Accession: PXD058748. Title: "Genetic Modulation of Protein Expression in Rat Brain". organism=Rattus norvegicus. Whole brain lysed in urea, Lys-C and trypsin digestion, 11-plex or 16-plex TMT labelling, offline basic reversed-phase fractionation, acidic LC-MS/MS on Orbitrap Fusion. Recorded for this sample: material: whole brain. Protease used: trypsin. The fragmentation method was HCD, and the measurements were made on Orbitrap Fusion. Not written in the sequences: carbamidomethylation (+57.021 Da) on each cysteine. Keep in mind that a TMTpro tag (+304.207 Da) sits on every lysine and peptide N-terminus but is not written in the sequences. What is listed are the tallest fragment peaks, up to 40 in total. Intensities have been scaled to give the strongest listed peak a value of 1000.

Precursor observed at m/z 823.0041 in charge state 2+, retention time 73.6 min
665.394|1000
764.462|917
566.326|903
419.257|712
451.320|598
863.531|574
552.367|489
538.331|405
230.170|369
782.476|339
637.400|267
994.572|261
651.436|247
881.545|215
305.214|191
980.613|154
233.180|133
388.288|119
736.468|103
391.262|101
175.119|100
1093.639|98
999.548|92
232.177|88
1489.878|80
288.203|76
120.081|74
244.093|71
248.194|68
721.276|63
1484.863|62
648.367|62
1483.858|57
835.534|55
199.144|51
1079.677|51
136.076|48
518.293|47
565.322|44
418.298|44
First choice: NFVVVMVTK (firm, 99%)
Mods: only the fixed ones | Molecular formula: C64[13C]14H131N13[15N]4O18S | Calculated mass: 1643.9930 Da | Mass error: +0.4 ppm | Explained intensity: 83% | Order not fixed by the main ion series: none
Assigned peaks:
120.081,imm(F)
199.144,VV internal
305.214,cleaved tag
391.262,a1
419.257,b1
451.320,y1
538.331,a2
552.367,y2
566.326,b2
637.400,a3
648.367,b3-NH3
651.436,y3
665.394,b3
736.468,a4
764.462,b4
782.476,y4
835.534,a5
863.531,b5
881.545,y5
980.613,y6
994.572,b6
1079.677,y7
1093.639,b7